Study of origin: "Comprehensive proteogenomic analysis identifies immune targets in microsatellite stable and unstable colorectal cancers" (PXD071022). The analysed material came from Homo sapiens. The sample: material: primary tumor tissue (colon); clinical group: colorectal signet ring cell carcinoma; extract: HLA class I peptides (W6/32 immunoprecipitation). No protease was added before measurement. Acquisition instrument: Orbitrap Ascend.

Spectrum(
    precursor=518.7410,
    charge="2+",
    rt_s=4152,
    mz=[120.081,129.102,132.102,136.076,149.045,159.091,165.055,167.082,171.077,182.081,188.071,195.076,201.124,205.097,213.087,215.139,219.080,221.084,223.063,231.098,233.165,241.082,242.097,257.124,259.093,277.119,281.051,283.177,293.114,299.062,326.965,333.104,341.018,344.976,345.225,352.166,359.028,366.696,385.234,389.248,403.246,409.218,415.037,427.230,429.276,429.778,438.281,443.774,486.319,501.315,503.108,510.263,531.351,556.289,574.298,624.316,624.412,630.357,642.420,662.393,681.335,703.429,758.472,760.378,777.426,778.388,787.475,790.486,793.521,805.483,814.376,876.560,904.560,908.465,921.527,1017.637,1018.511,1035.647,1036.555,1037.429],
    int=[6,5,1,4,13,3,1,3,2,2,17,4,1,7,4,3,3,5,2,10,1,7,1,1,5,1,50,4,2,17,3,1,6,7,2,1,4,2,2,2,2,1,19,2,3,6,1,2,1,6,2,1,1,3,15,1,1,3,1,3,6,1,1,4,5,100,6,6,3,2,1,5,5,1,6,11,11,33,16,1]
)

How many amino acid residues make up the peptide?
Peptide length = 9 residues.

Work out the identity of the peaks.
F immonium = 120.081, W immonium = 159.091, y1 = 205.097, a2 = 231.098, b2-H2O = 241.082, b2 = 259.093, internal-PGK = 283.177, y2 = 352.166, internal-PGKGS = 427.230, internal-PGKGSF = 574.298, y5 = 624.316, y6 = 681.335, y7-H2O = 760.378, y7 = 778.388, b8-H2O = 814.376

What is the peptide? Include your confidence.
EEPGKGSFW
How sure: high, 99%
Another precursor seems to contribute: DMKMKISAL (2+, m/z 518.78): y1 = 132.102, y5 = 531.351, y6 = 662.393, y7 = 790.486, y8 = 921.527